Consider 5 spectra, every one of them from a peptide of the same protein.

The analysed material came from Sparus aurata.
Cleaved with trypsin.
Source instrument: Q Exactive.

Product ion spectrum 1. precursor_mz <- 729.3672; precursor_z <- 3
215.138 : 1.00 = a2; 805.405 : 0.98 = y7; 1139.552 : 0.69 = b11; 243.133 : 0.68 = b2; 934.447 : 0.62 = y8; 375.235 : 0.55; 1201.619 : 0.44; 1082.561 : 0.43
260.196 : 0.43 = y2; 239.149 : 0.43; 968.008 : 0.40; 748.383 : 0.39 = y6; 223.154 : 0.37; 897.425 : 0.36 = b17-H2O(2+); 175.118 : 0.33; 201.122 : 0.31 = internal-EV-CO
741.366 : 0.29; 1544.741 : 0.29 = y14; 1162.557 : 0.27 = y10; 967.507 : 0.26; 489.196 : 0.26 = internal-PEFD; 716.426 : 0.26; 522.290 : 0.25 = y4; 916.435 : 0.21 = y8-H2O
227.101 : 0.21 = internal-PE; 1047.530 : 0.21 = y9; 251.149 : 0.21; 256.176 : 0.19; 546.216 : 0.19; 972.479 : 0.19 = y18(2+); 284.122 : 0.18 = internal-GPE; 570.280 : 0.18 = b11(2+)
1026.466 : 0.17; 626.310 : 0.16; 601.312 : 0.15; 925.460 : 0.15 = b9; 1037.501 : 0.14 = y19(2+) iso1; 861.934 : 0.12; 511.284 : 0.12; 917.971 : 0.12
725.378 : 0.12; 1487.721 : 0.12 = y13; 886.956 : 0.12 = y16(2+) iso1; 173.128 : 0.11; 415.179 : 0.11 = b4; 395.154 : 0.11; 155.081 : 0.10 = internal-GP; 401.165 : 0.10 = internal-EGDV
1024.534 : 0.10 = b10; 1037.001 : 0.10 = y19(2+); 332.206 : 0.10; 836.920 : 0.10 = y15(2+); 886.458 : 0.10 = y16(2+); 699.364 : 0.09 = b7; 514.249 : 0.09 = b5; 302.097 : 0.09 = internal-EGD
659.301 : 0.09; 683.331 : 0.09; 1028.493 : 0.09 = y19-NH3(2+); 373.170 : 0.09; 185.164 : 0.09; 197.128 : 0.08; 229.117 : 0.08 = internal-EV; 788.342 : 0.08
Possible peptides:
* IEGDVKGPEVDIEGPEFDIK (99%)

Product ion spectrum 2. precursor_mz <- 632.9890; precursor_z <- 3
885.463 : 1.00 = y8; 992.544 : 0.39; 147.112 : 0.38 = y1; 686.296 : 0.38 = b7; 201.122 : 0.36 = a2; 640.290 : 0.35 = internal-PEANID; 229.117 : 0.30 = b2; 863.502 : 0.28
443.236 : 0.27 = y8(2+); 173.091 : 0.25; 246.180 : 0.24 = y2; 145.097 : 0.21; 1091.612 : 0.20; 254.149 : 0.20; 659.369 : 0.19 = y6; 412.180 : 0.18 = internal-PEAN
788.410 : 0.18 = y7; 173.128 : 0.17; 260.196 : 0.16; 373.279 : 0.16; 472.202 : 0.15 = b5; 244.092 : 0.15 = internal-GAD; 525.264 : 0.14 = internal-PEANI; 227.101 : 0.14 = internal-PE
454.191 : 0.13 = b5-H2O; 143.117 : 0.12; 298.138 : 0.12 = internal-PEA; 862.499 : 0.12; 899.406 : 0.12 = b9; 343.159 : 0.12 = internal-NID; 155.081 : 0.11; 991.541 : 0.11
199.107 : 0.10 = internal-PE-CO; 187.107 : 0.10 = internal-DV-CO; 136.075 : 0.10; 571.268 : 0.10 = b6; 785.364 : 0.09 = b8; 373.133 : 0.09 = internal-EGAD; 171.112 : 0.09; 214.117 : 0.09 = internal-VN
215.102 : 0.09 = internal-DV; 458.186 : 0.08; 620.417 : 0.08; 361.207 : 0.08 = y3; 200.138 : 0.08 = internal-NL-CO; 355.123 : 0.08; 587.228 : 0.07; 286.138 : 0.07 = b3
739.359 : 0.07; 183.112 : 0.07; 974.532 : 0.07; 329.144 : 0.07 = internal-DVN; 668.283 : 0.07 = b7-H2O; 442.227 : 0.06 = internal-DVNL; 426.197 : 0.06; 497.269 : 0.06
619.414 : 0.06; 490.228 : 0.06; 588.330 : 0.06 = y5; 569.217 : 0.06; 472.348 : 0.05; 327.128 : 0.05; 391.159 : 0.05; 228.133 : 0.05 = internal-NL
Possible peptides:
* VEGADVDVNLPEANIDVK (99%)
Probably co-isolated: ATVENEFVLLK (2+, m/z 631.85): 173.091 b2; 260.196 y2; 373.279 y3; 472.348 y4; 619.414 y5; 862.499 y7; 991.541 y8

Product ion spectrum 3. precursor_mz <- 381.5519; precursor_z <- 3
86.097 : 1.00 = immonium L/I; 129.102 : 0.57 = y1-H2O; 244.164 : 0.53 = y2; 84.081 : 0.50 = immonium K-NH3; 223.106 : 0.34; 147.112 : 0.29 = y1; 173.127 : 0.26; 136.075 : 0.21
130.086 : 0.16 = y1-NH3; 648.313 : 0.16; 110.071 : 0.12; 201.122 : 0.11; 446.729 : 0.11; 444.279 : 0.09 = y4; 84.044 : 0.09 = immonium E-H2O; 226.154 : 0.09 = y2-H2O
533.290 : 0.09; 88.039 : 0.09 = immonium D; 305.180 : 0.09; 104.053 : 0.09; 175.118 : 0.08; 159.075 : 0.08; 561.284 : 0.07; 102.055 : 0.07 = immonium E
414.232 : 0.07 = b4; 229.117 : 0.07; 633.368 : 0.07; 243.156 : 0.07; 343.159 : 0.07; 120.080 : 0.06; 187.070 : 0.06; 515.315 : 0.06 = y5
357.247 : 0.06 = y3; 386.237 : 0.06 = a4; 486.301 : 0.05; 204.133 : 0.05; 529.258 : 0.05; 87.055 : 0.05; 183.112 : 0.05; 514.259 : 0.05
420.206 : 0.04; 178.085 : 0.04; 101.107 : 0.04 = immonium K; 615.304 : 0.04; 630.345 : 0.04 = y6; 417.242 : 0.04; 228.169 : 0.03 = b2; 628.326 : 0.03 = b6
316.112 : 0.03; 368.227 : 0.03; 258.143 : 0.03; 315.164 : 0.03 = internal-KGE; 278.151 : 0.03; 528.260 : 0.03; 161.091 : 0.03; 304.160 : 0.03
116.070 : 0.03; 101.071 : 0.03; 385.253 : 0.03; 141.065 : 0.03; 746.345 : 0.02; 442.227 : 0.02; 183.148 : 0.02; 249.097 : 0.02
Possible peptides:
* VKGEVDASLPK (85%)
* LKGDVDASLPK (15%)
More than one peptide fits the precursor and some of the fragments.

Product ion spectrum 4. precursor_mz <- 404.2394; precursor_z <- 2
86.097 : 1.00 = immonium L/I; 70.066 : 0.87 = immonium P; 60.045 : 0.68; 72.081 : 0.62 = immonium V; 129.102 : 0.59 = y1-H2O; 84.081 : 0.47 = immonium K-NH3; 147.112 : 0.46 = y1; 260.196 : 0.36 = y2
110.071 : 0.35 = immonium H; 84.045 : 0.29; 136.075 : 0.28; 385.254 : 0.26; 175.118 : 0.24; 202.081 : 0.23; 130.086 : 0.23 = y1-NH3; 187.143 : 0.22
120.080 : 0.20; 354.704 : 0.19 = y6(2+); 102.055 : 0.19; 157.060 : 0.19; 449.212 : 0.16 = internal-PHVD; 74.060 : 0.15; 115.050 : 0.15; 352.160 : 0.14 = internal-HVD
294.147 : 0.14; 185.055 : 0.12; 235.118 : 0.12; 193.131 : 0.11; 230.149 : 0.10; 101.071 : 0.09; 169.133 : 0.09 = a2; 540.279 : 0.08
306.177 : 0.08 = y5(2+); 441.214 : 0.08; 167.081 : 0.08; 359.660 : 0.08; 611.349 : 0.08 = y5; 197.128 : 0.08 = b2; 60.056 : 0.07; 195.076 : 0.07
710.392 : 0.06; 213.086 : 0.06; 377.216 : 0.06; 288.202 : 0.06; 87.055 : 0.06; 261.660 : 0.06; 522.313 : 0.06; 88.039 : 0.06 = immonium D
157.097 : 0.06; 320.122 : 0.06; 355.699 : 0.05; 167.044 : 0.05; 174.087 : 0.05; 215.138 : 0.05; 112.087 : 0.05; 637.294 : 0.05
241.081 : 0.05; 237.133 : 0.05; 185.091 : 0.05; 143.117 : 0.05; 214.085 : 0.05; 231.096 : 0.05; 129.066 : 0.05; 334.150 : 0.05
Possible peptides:
* VPHVDIK (95%)

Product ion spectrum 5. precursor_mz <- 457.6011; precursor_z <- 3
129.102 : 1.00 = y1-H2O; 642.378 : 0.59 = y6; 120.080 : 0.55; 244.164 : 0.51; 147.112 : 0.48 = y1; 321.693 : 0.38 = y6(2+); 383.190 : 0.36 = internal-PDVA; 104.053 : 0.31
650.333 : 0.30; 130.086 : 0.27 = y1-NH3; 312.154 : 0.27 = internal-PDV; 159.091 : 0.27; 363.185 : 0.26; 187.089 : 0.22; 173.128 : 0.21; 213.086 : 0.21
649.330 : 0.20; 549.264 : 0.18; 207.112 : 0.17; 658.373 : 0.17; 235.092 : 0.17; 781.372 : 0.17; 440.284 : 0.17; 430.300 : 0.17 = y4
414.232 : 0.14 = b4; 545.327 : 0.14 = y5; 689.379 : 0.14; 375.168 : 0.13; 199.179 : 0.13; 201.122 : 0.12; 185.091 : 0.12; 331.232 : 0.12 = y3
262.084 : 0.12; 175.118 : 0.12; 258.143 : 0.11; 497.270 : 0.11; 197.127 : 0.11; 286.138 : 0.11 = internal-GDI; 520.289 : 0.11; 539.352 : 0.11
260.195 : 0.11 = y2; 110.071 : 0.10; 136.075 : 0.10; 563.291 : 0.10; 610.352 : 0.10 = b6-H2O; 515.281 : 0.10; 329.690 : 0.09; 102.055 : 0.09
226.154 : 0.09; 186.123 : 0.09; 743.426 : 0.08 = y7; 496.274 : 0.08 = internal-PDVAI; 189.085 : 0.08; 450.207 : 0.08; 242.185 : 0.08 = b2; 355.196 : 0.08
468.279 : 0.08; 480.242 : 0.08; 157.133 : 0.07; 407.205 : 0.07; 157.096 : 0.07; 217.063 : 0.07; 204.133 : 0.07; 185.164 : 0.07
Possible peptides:
* IKGDITTPDVAIK (95%)

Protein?
AHNAK nucleoprotein (AHNAK, A0A671VWS5).